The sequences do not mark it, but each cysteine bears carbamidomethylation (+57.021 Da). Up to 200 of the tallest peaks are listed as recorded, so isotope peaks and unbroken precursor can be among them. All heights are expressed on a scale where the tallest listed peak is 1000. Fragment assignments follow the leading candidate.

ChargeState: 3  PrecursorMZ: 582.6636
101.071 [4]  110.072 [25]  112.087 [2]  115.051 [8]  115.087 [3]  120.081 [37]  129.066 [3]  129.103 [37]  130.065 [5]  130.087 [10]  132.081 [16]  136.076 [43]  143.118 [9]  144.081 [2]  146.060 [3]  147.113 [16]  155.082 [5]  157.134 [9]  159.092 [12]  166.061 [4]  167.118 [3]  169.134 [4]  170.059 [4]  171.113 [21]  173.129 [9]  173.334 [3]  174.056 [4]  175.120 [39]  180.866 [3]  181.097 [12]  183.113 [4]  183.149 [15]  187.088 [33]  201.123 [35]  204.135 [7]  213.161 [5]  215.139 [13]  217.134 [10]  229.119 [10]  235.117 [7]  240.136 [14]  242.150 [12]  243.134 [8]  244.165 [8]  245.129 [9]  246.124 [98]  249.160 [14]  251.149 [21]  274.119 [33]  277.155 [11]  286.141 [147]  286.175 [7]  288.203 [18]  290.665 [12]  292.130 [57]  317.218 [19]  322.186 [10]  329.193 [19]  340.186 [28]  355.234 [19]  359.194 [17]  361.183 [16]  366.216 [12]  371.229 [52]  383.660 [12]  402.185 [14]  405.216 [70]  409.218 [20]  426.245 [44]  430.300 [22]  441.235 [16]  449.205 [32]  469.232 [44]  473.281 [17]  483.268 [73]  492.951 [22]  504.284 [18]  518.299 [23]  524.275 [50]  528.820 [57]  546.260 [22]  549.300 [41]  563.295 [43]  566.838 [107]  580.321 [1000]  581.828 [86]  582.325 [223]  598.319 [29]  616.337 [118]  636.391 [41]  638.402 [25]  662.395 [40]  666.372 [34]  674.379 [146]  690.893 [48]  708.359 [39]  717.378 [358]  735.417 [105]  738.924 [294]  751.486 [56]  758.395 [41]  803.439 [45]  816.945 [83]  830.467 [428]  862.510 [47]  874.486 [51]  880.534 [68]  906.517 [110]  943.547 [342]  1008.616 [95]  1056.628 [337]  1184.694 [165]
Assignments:
175.120  y1 +R
329.193  y3 +PG
426.245  y4 +P
483.268  y5 +G
580.321  y6 +P
290.665  y6(2+)
717.378  y7 +H
359.194  y7(2+)
830.467  y8 +L
943.547  y9 +L
1056.628  y10 +L
528.820  y10(2+)
1184.694  y11 +Q
674.379  y12(2+) +Y
816.945  y15(2+) +GDI
171.113  b2 +LG
286.141  b3 +D
803.439  b7
409.218  y4-17
563.295  y6-17
143.118  a2
155.082  int PG
201.123  int DI-28
229.119  int DI
235.117  int HP
242.150  int QL
249.160  int IY-28
251.149  int LH
277.155  int IY
292.130  int YQ
355.234  int QLL
405.216  int IYQ
449.205  int GDIY
518.299  int IYQL
101.071  immonium Q
110.072  immonium H
112.087  immonium R-17
136.076  immonium Y
Leading candidate: LGDIYQLLLHPGPPGR
Certainty: very strong
Next best: -
Formula: C81H128N22O21
Calculated mass: 1744.9624 Da
Error: +3.7 ppm
Bond coverage: 14 of 15
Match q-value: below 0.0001
Measured neutral mass: 1744.969 Da
Stretches of unproven order: P14-G15

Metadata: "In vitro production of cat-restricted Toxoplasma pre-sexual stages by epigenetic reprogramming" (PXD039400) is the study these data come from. The study covers Homo sapiens and Toxoplasma gondii RH. Sample conditions: strain: RH AP2XII-1 mAID / AP2XI-2 mAID; material: infected human foreskin fibroblast cells; genotype: AP2XII-1 and AP2XI-2 conditional double knockdown (auxin-inducible degron); treatment: indole-3-acetic acid (AP2 depletion); time: 48 h; medium: DMEM with 10% fetal bovine serum. Peptides were generated by digestion with trypsin. Run on Q Exactive HF.